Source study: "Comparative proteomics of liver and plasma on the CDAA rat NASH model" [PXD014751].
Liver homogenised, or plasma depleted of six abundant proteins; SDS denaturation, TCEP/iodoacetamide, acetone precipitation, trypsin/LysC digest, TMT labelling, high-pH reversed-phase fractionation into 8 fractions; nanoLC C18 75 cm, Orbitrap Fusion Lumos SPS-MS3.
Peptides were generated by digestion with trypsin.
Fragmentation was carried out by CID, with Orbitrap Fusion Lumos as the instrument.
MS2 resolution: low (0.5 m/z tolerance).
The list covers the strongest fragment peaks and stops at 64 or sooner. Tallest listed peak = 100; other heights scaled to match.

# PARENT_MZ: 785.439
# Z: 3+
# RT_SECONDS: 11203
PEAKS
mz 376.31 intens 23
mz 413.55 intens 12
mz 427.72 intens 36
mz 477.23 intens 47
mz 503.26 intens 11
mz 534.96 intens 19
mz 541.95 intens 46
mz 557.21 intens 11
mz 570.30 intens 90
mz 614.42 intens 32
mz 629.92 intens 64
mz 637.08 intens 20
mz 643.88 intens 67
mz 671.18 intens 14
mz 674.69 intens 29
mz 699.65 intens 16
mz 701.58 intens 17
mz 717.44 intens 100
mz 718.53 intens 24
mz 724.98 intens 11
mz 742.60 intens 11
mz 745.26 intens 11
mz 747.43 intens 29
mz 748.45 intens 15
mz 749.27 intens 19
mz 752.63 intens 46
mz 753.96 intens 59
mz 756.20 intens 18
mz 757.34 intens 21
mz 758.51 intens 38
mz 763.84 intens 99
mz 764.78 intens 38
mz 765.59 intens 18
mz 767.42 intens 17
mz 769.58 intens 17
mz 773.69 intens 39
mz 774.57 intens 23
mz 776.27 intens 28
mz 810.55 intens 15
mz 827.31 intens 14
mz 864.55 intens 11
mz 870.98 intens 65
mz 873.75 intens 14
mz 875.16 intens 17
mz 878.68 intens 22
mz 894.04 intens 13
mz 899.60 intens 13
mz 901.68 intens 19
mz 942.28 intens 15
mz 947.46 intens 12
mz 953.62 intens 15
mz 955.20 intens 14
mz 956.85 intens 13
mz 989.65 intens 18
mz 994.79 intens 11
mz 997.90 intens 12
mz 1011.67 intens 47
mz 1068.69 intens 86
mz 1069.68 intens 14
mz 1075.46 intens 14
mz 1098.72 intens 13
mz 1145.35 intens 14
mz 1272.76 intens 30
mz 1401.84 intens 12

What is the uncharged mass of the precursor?
2353.295 Da, found by subtracting 1.00728 from the m/z and multiplying the difference by 3.

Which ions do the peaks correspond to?
y5+ = 614.42, y7+ = 1068.69, y7++ = 534.96, y9+ = 1272.76, y9++ = 637.08, y10+ = 1401.84, y10++ = 701.58, y13++ = 899.60, b4+ = 717.44, b5++ = 427.72, b6+ = 953.62, b6++ = 477.23, b7++ = 541.95, b8++ = 570.30, b9++ = 643.88, b11++ = 870.98, b13++ = 955.20, b14++ = 1011.67, b4+ iso1 = 718.53, y7+ iso1 = 1069.68

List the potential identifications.
1. (tmt)-TIIC(cam)HVEGFPK(tmt)PAIQW	99%

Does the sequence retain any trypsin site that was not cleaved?
There are none.

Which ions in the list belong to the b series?
b4, b5, b6, b7, b8, b9, b11, b13 and b14.

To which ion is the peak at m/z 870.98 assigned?
m/z 870.98 represents b11++, namely the first 11 residues (TIICHVEGFPK), charge 2+.